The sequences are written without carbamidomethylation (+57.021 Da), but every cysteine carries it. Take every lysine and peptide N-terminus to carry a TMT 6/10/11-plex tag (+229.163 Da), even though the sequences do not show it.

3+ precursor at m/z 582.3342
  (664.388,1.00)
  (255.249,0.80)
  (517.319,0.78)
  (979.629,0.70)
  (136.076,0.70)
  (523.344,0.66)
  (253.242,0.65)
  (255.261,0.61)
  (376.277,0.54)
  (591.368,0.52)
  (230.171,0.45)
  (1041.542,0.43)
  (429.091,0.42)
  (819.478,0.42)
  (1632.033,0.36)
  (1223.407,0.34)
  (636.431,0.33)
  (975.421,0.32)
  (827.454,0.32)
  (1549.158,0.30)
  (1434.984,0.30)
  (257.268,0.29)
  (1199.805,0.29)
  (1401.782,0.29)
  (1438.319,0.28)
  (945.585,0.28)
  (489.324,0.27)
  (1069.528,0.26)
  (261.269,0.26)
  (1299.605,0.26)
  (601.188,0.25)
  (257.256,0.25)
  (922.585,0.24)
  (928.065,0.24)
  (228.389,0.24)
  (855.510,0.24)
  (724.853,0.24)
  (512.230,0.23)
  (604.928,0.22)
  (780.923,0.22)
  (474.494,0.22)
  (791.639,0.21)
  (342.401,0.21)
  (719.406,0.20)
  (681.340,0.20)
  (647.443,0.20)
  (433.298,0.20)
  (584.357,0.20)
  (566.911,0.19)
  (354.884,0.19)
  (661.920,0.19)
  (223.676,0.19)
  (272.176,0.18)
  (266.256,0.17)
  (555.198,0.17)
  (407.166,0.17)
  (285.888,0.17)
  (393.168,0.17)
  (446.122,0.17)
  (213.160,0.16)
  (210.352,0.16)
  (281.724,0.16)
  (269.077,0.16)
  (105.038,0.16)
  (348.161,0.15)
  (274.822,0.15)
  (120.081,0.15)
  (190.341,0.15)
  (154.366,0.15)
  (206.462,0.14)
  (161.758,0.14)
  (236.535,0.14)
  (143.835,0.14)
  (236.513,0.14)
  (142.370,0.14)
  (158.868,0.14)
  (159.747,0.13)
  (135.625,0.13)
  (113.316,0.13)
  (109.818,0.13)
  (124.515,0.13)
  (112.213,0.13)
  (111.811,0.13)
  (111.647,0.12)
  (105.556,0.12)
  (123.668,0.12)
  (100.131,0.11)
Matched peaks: 376.277: y1, 433.298: y2, 591.368: y4, 819.478: y6, 517.319: b3, 664.388: b4, 827.454: b5, 1041.542: b7, 489.324: a3, 120.081: F immonium, 136.076: Y immonium, 230.171: whole tag
Ranked matches:
1) SSLFYVDLTGGK 0.99
Measured neutral mass: 1743.981 Da | Residues the ladder does not order: S1-L3, T9-G10

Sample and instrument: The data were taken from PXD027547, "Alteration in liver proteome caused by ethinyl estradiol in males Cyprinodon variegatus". Organism: Cyprinodon variegatus. Sample conditions: run type: fraction series; material: liver; sex: male; TMT mix: 5 ethinyl estradiol 100 ng/L pools and 5 solvent control (DMSO) pools; time: 7 days exposure. Protein digestion was performed with trypsin. Run on LTQ Orbitrap Elite.